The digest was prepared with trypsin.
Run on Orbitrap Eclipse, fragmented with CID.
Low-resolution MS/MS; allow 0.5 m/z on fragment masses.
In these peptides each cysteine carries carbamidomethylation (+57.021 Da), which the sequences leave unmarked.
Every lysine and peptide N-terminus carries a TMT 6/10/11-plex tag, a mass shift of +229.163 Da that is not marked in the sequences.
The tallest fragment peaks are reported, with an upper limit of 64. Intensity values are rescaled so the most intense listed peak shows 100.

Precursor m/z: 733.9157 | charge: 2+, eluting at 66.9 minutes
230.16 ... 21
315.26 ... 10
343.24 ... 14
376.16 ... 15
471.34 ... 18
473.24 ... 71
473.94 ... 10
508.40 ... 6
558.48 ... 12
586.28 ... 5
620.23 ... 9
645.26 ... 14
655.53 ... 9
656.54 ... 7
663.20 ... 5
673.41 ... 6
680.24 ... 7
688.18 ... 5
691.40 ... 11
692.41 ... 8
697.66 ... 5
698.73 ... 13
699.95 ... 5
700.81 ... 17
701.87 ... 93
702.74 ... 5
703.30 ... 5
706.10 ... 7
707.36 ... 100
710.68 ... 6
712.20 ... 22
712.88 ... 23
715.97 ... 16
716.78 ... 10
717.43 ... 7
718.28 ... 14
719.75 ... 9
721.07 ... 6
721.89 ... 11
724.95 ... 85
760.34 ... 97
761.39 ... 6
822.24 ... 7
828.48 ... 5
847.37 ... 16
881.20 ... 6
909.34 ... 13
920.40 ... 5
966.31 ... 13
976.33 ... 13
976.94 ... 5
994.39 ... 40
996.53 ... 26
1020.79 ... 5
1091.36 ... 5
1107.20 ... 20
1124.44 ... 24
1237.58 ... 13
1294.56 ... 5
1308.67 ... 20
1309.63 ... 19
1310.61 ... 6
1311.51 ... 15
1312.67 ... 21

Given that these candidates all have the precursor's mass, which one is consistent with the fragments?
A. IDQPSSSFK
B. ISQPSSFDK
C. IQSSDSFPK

IQSSDSFPK, candidate C.

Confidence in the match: near certain
Identified fragments: y4 (707.36), b5 (760.34), p-H2O^2 (724.95), y2 (473.24), b7 (994.39), y7 (996.53), y8 (1124.44), b2 (471.34), b6 (847.37), y1 (376.16), b1 (343.24), b4 (645.26), b7-H2O (976.33), y6 (909.34), b3 (558.48), a1 (315.26), y3 (620.23), y5 (822.24), b5+i (761.39), b8 (1091.36)